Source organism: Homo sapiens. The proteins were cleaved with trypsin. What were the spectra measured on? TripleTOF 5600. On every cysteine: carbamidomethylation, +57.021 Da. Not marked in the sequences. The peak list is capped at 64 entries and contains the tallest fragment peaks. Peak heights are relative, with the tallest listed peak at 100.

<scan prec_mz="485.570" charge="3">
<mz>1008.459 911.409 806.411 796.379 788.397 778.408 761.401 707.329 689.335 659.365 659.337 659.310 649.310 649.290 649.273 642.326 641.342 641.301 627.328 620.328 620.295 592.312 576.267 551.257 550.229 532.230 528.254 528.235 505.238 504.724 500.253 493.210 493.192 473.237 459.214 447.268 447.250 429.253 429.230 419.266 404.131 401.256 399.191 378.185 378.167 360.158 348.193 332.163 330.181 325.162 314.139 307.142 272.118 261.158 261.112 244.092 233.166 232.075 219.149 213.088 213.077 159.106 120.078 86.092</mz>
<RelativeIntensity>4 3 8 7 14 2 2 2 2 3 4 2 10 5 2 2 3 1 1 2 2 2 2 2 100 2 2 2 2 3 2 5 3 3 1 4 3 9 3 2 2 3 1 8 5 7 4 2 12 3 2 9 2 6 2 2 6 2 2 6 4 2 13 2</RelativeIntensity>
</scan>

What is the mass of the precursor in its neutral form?
With 1.00728 as the proton mass, (m/z − 1.00728) × 3 = 1453.688 Da.

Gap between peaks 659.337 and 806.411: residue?
The gap equals 147.074 and corresponds to phenylalanine (F), which has a residue mass of 147.068.

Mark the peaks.
120.078 -> Imm-F | 213.088 -> int(PD) | 232.075 -> int(AC) | 233.166 -> a2 | 244.092 -> int(GDA) | 261.158 -> b2 | 307.142 -> y2 | 330.181 -> b3-18 | 348.193 -> b3 | 360.158 -> int(PDF) | 378.185 -> y3 | 399.191 -> int(SVPD) | 419.266 -> a4 | 429.253 -> b4-18 | 447.268 -> b4 | 493.210 -> y4 | 504.724 -> y9^2 | 550.229 -> y5 | 649.290 -> y6 | 659.337 -> b6 | 788.397 -> b7-18 | 796.379 -> y7 | 806.411 -> b7 | 911.409 -> y8 | 1008.459 -> y9

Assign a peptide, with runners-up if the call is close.
LFSVPDFVGDACK, 99%

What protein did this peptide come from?
Major vault protein (MVP, Q14764), residues 561 to 573.

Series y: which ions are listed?
y2, y3, y4, y5, y6, y7, y8 and y9.

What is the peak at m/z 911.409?
The peak at m/z 911.409 is the ion y8, which here means the last 8 residues (DFVGDACK), charge 1+.

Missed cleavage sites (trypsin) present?
Missed cleavages: none.